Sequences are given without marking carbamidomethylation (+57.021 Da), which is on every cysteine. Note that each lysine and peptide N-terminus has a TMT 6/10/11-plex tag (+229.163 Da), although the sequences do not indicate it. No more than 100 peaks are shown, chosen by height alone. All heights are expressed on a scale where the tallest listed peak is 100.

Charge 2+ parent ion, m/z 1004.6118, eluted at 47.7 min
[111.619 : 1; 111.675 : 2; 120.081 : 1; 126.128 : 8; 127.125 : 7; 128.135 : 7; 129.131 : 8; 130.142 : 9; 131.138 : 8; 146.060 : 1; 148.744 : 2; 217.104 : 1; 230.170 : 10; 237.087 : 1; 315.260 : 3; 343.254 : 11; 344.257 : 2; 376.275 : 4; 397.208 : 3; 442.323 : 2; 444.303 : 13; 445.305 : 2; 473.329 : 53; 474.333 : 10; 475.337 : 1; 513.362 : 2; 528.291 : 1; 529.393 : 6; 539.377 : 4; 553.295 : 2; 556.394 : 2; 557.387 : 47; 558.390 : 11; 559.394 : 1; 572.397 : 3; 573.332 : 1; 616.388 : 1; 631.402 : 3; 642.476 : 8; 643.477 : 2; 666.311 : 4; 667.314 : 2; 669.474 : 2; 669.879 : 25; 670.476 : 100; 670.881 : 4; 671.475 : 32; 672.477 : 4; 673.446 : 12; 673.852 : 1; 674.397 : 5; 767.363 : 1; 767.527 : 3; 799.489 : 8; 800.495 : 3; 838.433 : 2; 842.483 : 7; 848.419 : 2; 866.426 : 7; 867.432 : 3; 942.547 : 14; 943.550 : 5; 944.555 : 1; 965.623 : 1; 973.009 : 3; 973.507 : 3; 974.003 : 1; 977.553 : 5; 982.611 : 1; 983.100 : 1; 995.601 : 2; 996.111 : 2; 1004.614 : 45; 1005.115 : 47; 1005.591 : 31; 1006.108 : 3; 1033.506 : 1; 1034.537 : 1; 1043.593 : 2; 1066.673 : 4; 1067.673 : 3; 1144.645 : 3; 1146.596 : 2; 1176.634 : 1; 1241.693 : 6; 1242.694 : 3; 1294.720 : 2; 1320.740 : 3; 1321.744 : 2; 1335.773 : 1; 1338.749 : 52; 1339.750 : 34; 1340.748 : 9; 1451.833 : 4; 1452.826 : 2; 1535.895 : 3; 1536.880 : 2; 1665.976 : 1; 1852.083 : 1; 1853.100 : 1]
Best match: LTLLPPTTPGDTVPK (prob. 99%)
Molecular formula: C87[13C]8H160N18[15N]2O26 | Error: +3.4 ppm | Explained intensity: 83% | Backbone bonds with an ion: 12 of 14 | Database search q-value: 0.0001 | Source protein: Mannosyl-oligosaccharide glucosidase (Mogs, O88941) | Taxon: Rattus norvegicus | Precursor neutral mass: 2007.209 Da | Stretches of unproven order: P9-D11
Ion assignments:
* 376.275 = y(1)
* 473.329 = y(2)
* 572.397 = y(3)
* 673.446 = y(4)
* 942.547 = y(7)
* 1043.593 = y(8)
* 1144.645 = y(9)
* 1241.693 = y(10)
* 1338.749 = y(11)
* 669.879 = y(11)++
* 1451.833 = y(12)
* 1665.976 = y(14)
* 343.254 = b(1)
* 444.303 = b(2)
* 557.387 = b(3)
* 670.476 = b(4)
* 767.527 = b(5)
* 965.623 = b(7)
* 1066.673 = b(8)
* 1335.773 = b(11)
* 1535.895 = b(13)
* 1320.740 = y(11)-H2O
* 539.377 = b(3)-H2O
* 315.260 = a(1)
* 529.393 = a(3)
* 642.476 = a(4)
* 995.601 = precursor-H2O++
* 1004.614 = precursor++
* 397.208 = int. PPTT
* 230.170 = cleaved tag
* 126.128 = reporter
* 127.125 = reporter
* 128.135 = reporter
* 129.131 = reporter
* 130.142 = reporter
* 131.138 = reporter
* 344.257 = b(1) isotope
* 445.305 = b(2) isotope
* 474.333 = y(2) isotope
* 475.337 = y(2) 2nd isotope
* 558.390 = b(3) isotope
* 559.394 = b(3) 2nd isotope
* 643.477 = a(4) isotope
* 671.475 = b(4) isotope
* 672.477 = b(4) 2nd isotope
* 943.550 = y(7) isotope
* 944.555 = y(7) 2nd isotope
* 996.111 = precursor-H2O++ isotope
* 1005.115 = precursor++ isotope
* 1067.673 = b(8) isotope
* 1242.694 = y(10) isotope
* 1321.744 = y(11)-H2O isotope
* 1339.750 = y(11) isotope
* 1340.748 = y(11) 2nd isotope
* 1452.826 = y(12) isotope

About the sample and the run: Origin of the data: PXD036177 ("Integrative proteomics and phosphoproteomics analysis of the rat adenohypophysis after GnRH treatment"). The sample under study is from Rattus norvegicus. Sample details: material: adenohypophysis; multiplexed conditions: negative control and GnRH (gonadorelin) treated. The proteins had been digested by trypsin. Instrument = Q Exactive HF; fragmentation = HCD.